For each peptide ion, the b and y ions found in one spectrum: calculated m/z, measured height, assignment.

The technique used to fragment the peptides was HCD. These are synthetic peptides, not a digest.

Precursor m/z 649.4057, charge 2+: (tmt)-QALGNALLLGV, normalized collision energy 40
118.086  0.03 y1
175.108  0.08 y2
288.192  0.05 y3
358.229  0.09 b1
401.276  0.02 y4
429.266  0.17 b2
514.360  0.02 y5
542.350  0.22 b3
599.371  0.12 b4
713.414  0.57 b5
756.461  0.11 y8
784.451  1.00 b6
869.545  0.07 y9
897.536  0.44 b7
1010.620  0.06 b8

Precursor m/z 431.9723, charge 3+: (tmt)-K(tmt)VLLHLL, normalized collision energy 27
132.102  0.02 y1
245.186  0.14 y2
343.752  0.02 b2^2+
382.245  0.02 y3
400.294  0.13 b3^2+
456.836  0.90 b4^2+
525.365  1.00 b5^2+
581.907  0.03 b6^2+
912.665  0.03 b4

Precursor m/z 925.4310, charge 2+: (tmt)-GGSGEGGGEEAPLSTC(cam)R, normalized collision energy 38
175.119  0.44 y1
287.192  0.20 b1
335.150  0.13 y2
344.213  0.18 b2
431.245  0.23 b3
436.197  0.14 y3
488.267  0.16 b4
523.229  0.22 y4
617.309  0.56 b5
636.313  0.04 y5
674.331  0.19 b6
731.352  0.19 b7
733.366  0.56 y6
788.374  0.27 b8
804.403  0.83 y7
917.416  0.57 b9
933.446  0.34 y8
1046.459  1.00 b10
1062.488  0.06 y9
1117.496  0.91 b11
1119.510  0.11 y10
1176.531  0.11 y11
1214.549  0.06 b12
1233.553  0.54 y12
1327.633  0.19 b13
1362.595  0.07 y13
1414.665  0.07 b14
1419.617  0.17 y14
1506.649  0.13 y15
1563.670  0.12 y16

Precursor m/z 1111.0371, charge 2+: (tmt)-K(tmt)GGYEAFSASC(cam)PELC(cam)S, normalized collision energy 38
106.050  0.01 y1
266.081  0.53 y2
379.165  0.19 y3
587.428  0.52 b1
605.260  0.36 y5
644.450  0.11 b2
649.861  1.00 b8^2+
685.379  0.55 b9^2+
701.471  0.13 b3
728.895  0.56 b10^2+
765.291  0.05 y6
808.911  0.29 b11^2+
864.534  0.14 b4
921.958  0.16 b13^2+
978.500  0.03 b14^2+
993.577  0.51 b5
1064.614  0.38 b6
1211.682  0.29 b7
1298.714  0.24 b8
1369.752  0.16 b9
1456.784  0.15 b10
1616.814  0.03 b11

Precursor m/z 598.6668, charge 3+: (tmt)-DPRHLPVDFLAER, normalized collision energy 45
175.119  0.33 y1
299.679  0.04 b3^2+
304.162  0.02 y2
345.197  1.00 b1
368.209  0.02 b4^2+
375.199  0.05 y3
424.751  0.02 b5^2+
442.250  0.02 b2
473.277  0.01 b6^2+
488.283  0.04 y4
522.811  0.01 b7^2+
580.325  0.19 b8^2+
598.351  0.03 b3
635.351  0.28 y5
653.859  0.02 b9^2+
725.402  0.07 y12^2+
750.378  0.06 y6
849.446  0.04 y7
946.499  0.25 y8
1059.583  0.05 y9
1196.642  0.05 y10

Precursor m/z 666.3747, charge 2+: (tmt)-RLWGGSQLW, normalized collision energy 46
205.097  1.00 y1
318.181  0.14 y2
371.732  0.19 b4^2+
386.271  0.80 b1
400.242  0.36 b5^2+
443.758  0.35 b6^2+
499.355  0.21 b2
507.788  0.37 b7^2+
685.435  0.09 b3
742.456  0.18 b4
799.478  0.31 b5
886.510  0.83 b6
1014.568  0.26 b7

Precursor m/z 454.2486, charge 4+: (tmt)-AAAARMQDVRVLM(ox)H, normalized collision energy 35
156.077  0.27 y1
301.207  0.02 b1
335.714  0.04 b5^2+
372.244  0.03 b2
385.721  0.15 y6^2+
401.234  0.01 b6^2+
433.910  0.10 b10^3+
443.282  0.06 b3
465.263  0.03 b7^2+
466.933  0.05 b11^3+
504.627  0.11 b12^3+
514.319  0.02 b4
515.265  0.01 y4
522.777  1.00 b8^2+
553.639  0.03 b13^3+
572.311  0.01 b9^2+

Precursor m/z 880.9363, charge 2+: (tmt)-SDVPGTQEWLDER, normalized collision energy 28
175.119  0.19 y1
304.162  1.00 y2
317.202  0.07 b1
419.188  0.04 y3
432.229  0.87 b2
531.298  0.54 b3
615.791  0.03 y10^2+
628.350  0.02 b4
685.372  0.03 b5
718.352  0.10 y5
786.419  0.04 b6
847.394  0.02 y6
914.478  0.04 b7
975.453  0.01 y7
1043.521  0.10 b8
1133.522  0.02 y9
1229.600  0.02 b9
1230.575  0.24 y10
1329.643  0.11 y11
1342.684  0.02 b10
1457.711  0.11 b11
1586.754  0.01 b12

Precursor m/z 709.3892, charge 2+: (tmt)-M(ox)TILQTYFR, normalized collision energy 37
175.119  0.57 y1
322.187  0.10 y2
377.206  0.10 b1
478.253  0.08 b2
485.251  0.13 y3
586.298  0.12 y4
591.337  0.16 b3
704.421  0.16 b4
714.357  0.16 y5
827.441  0.26 y6
832.480  0.09 b5
933.528  0.06 b6
940.525  1.00 y7
1041.573  0.47 y8
1096.591  0.06 b7
1243.659  0.02 b8

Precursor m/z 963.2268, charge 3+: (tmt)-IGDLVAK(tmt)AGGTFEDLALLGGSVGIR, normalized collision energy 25
175.119  0.15 y1
343.254  0.10 b1
345.224  0.06 y3
515.303  0.51 b3
578.379  0.15 b7^2+
588.346  0.14 y6
613.897  0.19 b8^2+
642.408  0.09 b9^2+
645.368  0.32 y7
670.919  0.08 b10^2+
721.443  0.10 b11^2+
758.452  0.15 y8
794.977  0.12 b12^2+
859.498  0.20 b13^2+
871.536  0.09 y9
917.012  1.00 b14^2+
942.573  0.14 y10
973.554  0.21 b15^2+
1009.072  0.43 b16^2+
1045.594  0.09 y19^2+
1055.657  0.40 y11
1065.614  0.47 b17^2+
1081.113  0.12 y20^2+
1122.156  0.50 b18^2+
1130.647  0.14 y21^2+
1150.667  0.21 b19^2+
1170.684  0.10 y12
1187.189  0.88 y22^2+
1272.228  0.11 b22^2+
1273.213  0.19 y24^2+
1299.727  0.07 y13
1300.739  0.12 b23^2+
1661.886  0.06 y17

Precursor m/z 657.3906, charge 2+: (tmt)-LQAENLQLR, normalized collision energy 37
175.119  0.79 y1
288.203  0.15 y2
322.198  0.02 y5^2+
343.254  0.56 b1
416.262  0.09 y3
471.313  0.45 b2
529.346  0.09 y4
542.350  0.32 b3
643.389  0.47 y5
671.393  0.55 b4
772.431  0.13 y6
785.435  1.00 b5
843.468  0.37 y7
898.520  0.46 b6
971.527  0.64 y8
1026.578  0.40 b7
1139.662  0.22 b8